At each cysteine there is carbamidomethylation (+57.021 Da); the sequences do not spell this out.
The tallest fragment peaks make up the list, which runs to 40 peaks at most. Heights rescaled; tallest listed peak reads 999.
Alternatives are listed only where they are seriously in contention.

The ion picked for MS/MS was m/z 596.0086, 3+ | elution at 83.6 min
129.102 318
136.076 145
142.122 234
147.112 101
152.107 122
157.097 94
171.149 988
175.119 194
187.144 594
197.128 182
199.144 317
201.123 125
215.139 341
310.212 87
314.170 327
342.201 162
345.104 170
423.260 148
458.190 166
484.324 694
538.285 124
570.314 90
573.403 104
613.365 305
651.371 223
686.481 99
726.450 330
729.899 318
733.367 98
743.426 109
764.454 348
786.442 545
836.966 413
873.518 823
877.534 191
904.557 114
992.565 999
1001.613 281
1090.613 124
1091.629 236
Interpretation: LTLNDDLKFLEPVLR (prob. 99%)
Formula: C82H136N20O24
Calculated monoisotopic mass: 1785.0036 Da
Precursor error: +0.2 ppm
Measured neutral mass: 1785.004 Da
Ion assignments:
* 175.119 = y1
* 484.324 = y4
* 613.365 = y5
* 726.450 = y6
* 873.518 = y7
* 1001.613 = y8
* 729.899 = y12^2
* 786.442 = y13^2
* 836.966 = y14^2
* 215.139 = b2
* 197.128 = b2-H2O
* 310.212 = b3-H2O
* 187.144 = a2
* 345.104 = internal NDD
* 458.190 = internal LNDD
Another precursor seems to contribute: VVDILLDYIK/2 at m/z 595.86, with y1 147.112, b2 199.144, b3 314.170, y3 423.260, y4 538.285, y5 651.371, y6 764.454, y7 877.534, y8 992.565, y9 1091.629

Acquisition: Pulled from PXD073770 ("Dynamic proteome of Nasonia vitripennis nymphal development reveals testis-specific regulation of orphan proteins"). Taxonomy: Nasonia vitripennis. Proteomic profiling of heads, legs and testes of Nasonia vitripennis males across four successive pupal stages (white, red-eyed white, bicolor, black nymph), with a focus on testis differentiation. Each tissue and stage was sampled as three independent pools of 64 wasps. Cleavage enzyme: trypsin. The experiment used Q Exactive HF as its mass spectrometer.